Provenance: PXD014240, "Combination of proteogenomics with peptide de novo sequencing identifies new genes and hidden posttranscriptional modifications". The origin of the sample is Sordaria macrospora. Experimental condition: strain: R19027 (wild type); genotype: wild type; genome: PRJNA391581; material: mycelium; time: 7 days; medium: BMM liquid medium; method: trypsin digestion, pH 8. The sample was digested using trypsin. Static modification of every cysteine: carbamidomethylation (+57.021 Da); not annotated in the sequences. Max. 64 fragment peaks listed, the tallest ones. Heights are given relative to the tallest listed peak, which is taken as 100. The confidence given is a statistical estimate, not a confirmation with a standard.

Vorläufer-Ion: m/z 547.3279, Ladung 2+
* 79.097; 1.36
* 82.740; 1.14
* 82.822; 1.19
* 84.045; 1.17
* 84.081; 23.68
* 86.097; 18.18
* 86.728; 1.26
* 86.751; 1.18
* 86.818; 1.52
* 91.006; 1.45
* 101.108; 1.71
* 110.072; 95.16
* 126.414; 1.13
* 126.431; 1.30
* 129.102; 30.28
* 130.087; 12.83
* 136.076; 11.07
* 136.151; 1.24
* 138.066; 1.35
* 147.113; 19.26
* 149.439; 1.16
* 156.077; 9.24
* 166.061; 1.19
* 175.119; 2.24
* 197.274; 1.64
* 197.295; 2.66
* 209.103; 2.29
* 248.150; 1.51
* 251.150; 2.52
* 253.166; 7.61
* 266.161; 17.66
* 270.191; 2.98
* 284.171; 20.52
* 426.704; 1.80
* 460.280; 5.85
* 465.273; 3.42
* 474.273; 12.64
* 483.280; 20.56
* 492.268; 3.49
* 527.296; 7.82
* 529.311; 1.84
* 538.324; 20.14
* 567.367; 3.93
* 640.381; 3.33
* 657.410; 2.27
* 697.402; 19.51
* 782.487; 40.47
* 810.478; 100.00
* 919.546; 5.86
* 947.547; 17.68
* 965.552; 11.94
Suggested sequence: LRQELGLHK (almost certain)
Modifications: none
Matched intensity: 84%
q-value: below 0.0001
Source protein: Peptidase A1 domain-containing protein (SMACR_07843, A0A8S8ZLD4)
Observed mass: 1092.641 Da
Assigned peaks: y1 at 147.113, y2 at 284.171, y5 at 567.367, b2 at 270.191, b4 at 527.296, b5 at 640.381, b6 at 697.402, b7 at 810.478, b8 at 947.547, b8++ at 474.273, y1-H2O at 129.102, y1-NH3 at 130.087, y2-H2O at 266.161, b2-NH3 at 253.166, b8-H2O++ at 465.273, a7 at 782.487, a8 at 919.546, p-H2O++ at 538.324, internal LH at 251.150, immonium E-H2O at 84.045, immonium K-NH3 at 84.081, immonium L/I at 86.097, immonium K at 101.108, immonium H at 110.072